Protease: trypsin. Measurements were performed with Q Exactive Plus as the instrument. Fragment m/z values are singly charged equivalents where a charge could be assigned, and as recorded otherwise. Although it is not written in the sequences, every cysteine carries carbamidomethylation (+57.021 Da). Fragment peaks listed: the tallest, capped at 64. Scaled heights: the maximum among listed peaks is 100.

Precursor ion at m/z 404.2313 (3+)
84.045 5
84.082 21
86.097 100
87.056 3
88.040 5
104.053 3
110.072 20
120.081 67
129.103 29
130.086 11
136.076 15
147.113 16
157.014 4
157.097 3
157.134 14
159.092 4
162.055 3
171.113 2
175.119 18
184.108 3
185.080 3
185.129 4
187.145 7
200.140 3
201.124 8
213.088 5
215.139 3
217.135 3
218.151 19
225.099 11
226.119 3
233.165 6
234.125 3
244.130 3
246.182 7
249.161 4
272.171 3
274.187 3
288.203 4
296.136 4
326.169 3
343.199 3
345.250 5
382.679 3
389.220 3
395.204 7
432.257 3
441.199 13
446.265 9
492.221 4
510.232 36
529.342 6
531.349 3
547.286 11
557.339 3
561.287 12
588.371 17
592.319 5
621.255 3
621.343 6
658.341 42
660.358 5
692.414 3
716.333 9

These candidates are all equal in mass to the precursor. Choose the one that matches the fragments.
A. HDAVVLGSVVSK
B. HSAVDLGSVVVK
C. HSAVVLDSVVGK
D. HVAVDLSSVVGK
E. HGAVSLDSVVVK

B fits best. The matched b and y ions number 1 for A, 9 for B, 4 for C, 1 for D and 4 for E.

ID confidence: confident, 99%
Interpreted peaks:
m/z 147.11: y1
m/z 246.18: y2
m/z 345.25: y3
m/z 531.35: y5
m/z 588.37: y6
m/z 225.10: b2
m/z 296.14: b3
m/z 395.20: b4
m/z 510.23: b5
m/z 129.10: y1-H2O
m/z 130.09: y1-NH3
m/z 492.22: b5-H2O
m/z 226.12: internal-GSV-H2O
m/z 244.13: internal-GSV
m/z 343.20: internal-GSVV
m/z 84.08: immonium K-NH3
m/z 86.10: immonium L/I
m/z 88.04: immonium D
m/z 110.07: immonium H